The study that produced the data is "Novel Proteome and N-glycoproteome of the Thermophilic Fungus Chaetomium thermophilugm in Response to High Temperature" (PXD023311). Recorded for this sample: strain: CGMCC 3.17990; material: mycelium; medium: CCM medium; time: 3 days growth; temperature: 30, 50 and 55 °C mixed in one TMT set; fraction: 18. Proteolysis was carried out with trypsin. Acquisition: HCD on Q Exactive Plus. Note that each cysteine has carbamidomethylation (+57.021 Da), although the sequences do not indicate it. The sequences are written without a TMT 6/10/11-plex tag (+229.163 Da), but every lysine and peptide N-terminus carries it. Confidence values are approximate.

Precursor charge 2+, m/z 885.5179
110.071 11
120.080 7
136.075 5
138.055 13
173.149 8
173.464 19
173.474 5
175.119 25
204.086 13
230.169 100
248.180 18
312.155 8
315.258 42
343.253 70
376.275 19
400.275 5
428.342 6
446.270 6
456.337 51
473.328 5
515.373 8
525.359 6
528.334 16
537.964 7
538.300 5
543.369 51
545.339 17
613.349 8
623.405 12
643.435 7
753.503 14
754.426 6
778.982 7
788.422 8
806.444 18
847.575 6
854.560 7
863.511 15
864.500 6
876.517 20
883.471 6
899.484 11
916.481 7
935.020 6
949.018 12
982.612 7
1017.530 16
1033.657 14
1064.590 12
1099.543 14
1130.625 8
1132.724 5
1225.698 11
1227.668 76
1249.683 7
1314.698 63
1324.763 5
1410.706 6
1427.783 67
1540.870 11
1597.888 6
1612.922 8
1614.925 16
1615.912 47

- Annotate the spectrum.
  175.119 y1 | 446.270 y4 | 545.339 y5 | 788.422 y7 | 916.481 y8 | 1017.530 y9 | 1227.668 y11 | 1314.698 y12 | 1427.783 y13 | 343.253 b1 | 456.337 b2 | 543.369 b3 | 753.503 b5 | 854.560 b6 | 982.612 b7 | 1225.698 b9 | 1324.763 b10 | 525.359 b3-H2O | 315.258 a1 | 428.342 a2 | 515.373 a3 | 876.517 prec-H2O(2+) | 230.169 intact tag

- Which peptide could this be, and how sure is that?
  1. ILSPLTQNEVGTIR, firm, 99%

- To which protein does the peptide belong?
  Fumarylacetoacetase-like C-terminal domain-containing protein (CTHT_0034080, G0S640, Chaetomium thermophilum), residues 66 to 79.

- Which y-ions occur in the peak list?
  y1, y4, y5, y7, y8, y9, y11, y12 and y13.

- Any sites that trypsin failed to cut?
  Missed sites: 0.